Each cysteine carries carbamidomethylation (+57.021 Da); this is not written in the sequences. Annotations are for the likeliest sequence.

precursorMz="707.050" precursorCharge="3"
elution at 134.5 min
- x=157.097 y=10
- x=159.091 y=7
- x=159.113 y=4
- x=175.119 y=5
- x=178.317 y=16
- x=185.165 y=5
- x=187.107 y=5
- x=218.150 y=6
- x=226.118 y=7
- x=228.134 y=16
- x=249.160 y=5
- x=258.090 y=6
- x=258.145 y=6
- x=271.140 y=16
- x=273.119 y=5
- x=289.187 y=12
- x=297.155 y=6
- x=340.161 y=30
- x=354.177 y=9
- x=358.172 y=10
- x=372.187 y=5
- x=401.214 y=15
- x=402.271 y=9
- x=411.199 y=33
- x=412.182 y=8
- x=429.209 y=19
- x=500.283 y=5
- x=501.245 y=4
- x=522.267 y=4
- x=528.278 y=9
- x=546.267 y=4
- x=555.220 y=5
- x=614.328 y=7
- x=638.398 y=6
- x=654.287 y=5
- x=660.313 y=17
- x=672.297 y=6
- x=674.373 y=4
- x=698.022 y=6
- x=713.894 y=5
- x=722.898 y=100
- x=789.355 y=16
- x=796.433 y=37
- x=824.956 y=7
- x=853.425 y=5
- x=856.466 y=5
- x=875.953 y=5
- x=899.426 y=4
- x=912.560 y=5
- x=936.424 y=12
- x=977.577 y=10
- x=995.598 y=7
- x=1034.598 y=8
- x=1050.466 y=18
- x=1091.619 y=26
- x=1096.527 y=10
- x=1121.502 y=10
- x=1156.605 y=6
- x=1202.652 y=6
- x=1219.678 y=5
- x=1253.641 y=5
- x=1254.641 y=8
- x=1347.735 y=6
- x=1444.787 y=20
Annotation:
b1: 157.097
y2: 218.150
int(PGA): 226.118
int(SAV): 258.145
b2: 271.140
int(NSA): 273.119
y3: 289.187
b3-H2O: 340.161
int(PGAQ): 354.177
b3: 358.172
int(NSAV): 372.187
a4: 401.214
y4: 402.271
b4-H2O: 411.199
b4-NH3: 412.182
b4: 429.209
a5: 500.283
b5: 528.278
y6: 638.398
y14 2+: 674.373
y15-H2O 2+: 713.894
y15 2+: 722.898
y16 2+: 796.433
y9: 977.577
y10: 1034.598
y11: 1091.619
y12-NH3: 1202.652
y12: 1219.678
y14: 1347.735
y15: 1444.787
Peptide call: (carb)-LNSAVFPGAQGGPLEHVIAAK (confidence 85%)
Elemental formula: C95H151N27O28 | Calculated mass: 2118.1222 Da | Share of listed intensity explained: 64% | Bonds covered: 15 of 20 | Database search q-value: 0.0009

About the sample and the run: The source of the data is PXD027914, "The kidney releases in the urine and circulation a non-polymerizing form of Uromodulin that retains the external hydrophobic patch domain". Sample details: organism: Homo sapiens; method: Orbitrap Fusion Lumos, trypsin digest, EThcD. Protein digestion was performed with trypsin. The technique used to fragment the peptides was HCD.